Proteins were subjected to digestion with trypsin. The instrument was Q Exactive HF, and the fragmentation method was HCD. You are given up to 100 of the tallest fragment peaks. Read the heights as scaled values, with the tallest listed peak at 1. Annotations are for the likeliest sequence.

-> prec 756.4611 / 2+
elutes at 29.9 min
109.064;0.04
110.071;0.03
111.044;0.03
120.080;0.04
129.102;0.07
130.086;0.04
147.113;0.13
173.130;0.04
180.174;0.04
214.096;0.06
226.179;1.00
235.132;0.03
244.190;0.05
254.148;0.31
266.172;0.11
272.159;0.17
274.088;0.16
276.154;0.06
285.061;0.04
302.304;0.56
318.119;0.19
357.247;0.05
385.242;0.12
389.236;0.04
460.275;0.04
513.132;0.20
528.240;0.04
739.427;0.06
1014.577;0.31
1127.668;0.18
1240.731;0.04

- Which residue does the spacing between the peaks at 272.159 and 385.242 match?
  Observed 113.083, residue mass 113.084, matched to leucine or isoleucine (L/I).

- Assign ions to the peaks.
  * 147.113 = y1+
* 276.154 = y2+
* 389.236 = y3+
* 460.275 = y4+
* 1014.577 = y9+
* 1127.668 = y10+
* 272.159 = b3+
* 385.242 = b4+
* 129.102 = y1-H2O+
* 130.086 = y1-NH3+
* 254.148 = b3-H2O+
* 357.247 = a4+

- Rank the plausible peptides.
  ASLLITTRPVALEK, 99%

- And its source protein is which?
  NACHT, LRR and PYD domains-containing protein 3 (Nlrp3, Q8R4B8), residues 340 to 353.

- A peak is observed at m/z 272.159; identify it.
  The peak at m/z 272.159 belongs to b3+, i.e. the first 3 residues (ASL), charge 1+.

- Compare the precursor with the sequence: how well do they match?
  The mass error is -0.4 ppm, as the calculated m/z is 756.4614.